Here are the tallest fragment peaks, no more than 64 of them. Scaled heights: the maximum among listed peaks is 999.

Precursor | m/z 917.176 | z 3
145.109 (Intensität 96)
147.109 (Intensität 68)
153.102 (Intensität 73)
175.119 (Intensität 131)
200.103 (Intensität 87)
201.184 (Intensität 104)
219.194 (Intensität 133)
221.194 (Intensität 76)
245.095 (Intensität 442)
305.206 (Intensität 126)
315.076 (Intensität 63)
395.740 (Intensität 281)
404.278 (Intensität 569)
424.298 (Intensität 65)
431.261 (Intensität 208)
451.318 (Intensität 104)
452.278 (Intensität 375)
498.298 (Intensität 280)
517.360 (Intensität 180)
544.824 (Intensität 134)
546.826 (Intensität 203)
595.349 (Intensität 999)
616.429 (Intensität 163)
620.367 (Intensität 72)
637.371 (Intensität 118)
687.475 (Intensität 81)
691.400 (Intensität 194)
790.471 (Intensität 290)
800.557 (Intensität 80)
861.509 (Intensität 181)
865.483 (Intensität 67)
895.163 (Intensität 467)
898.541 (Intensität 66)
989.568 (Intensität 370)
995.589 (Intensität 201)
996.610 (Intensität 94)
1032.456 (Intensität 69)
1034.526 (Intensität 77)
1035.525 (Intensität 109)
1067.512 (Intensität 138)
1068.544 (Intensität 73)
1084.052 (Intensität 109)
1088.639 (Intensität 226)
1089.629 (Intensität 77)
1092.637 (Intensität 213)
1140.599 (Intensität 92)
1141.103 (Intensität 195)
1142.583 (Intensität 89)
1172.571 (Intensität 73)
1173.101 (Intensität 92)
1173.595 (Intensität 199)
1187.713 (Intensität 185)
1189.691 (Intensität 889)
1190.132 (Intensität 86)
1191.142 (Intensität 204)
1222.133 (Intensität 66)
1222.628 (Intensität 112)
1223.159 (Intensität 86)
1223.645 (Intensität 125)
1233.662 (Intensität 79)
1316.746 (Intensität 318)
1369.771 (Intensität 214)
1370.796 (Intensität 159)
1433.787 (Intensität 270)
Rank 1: (+304.21)-FPAAVAQVVEPM(+15.99)PPPPTELAVLR, probability 0.99
Modifications: an iTRAQ 8-plex tag on the N-terminus and oxidation on M12 | Theoretical neutral mass: 2748.5191 Da | Share of listed intensity explained: 52% | Cleavages seen: 14 of 22 | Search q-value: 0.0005 | Taxon: Phaeodactylum tricornutum
Fragment assignments: y_1 = 175.119, internal AQ = 200.103, internal PM(+15.99) = 245.095, b_1 = 452.278, y_9 2+ = 498.298, y_10 2+ = 546.826, y_11 2+ = 595.349, b_3 = 620.367, b_4 = 691.400, b_5 = 790.471, b_6 = 861.509, y_8 = 898.541, b_7 = 989.568, y_9 = 995.589, b_8 = 1088.639, y_10 = 1092.637, y_22-NH3 2+ = 1141.103, b_9 = 1187.713, y_11 = 1189.691, b_10 = 1316.746, y_13 = 1433.787

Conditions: organism=Phaeodactylum tricornutum. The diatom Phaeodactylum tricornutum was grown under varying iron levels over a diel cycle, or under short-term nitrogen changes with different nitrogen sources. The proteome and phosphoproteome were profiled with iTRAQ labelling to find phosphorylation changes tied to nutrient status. The sample: material: cells. The sample was digested using trypsin. Which instrument? LTQ Orbitrap Velos.